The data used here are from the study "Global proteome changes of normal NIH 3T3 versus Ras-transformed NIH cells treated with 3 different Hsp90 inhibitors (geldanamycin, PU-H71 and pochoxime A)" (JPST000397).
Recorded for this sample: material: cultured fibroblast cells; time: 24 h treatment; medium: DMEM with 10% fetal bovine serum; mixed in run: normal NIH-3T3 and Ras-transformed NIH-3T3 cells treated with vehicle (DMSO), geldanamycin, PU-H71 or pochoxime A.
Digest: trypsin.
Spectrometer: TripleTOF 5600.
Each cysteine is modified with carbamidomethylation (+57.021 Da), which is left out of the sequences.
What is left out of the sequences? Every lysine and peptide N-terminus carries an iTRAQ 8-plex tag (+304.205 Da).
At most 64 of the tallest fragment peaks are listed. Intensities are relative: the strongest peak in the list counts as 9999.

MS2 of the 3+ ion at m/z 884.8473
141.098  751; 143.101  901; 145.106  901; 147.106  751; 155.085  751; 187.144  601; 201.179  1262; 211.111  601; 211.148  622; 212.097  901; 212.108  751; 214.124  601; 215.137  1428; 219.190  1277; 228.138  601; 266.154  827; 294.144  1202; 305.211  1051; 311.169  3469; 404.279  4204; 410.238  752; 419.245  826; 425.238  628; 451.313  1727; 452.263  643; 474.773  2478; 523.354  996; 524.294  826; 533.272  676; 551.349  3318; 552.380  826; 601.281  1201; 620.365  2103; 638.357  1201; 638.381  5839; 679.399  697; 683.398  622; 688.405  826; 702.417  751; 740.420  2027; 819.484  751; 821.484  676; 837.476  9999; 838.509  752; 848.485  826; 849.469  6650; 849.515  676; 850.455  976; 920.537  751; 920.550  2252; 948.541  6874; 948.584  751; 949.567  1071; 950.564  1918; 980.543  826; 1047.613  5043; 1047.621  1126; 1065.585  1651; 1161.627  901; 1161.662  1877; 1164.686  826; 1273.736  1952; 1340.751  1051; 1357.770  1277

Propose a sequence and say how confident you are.
VFSPNVVNLTLVDLPGMTK
Posterior probability: 0.99
Other contenders: none

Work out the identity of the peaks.
mz,ion
837.476,y5
948.541,b6
849.469,b5
638.381,b3
1047.613,b7
404.279,b1
311.169,int PNV
551.349,b2
920.550,a6
620.365,b3-H2O
740.420,y4
950.564,y6
1161.662,b8
451.313,y1
1065.585,y7
215.137,int LT
1357.770,b10-H2O
305.211,whole tag
523.354,a2
419.245,y5(2+)
524.294,y7-H2O(2+)
410.238,y5-H2O(2+)
819.484,y5-H2O
821.484,a5
425.238,int VDLP
683.398,y3
187.144,int LT-CO

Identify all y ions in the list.
y1, y3, y4, y5, y6 and y7.